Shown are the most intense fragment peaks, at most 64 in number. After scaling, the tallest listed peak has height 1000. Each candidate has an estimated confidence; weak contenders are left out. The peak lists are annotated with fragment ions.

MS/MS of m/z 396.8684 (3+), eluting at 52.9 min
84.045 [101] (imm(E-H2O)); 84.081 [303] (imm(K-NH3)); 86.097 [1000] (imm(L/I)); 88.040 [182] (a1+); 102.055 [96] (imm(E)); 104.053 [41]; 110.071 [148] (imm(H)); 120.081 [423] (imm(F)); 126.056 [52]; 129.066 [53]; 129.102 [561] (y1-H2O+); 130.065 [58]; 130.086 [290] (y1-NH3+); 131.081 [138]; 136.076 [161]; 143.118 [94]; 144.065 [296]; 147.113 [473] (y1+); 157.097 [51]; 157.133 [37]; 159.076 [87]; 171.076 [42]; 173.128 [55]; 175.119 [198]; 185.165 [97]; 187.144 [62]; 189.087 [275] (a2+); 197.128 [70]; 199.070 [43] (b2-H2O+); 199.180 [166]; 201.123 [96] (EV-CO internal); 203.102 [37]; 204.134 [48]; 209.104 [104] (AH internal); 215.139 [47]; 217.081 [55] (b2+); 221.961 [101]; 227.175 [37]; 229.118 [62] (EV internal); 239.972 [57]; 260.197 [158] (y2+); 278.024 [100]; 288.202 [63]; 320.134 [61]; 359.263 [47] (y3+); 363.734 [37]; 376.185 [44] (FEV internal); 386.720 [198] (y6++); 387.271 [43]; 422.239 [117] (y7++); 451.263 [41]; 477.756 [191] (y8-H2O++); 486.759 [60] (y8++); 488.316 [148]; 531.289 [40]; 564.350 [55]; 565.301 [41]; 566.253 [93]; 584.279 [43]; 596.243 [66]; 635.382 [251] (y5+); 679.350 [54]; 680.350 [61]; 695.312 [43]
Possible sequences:
1. DTEAHFEVLK: near certain
PTMs: none | Calculated mass: 1187.5823 Da | Precursor error: +0.9 ppm

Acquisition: Enzyme: trypsin.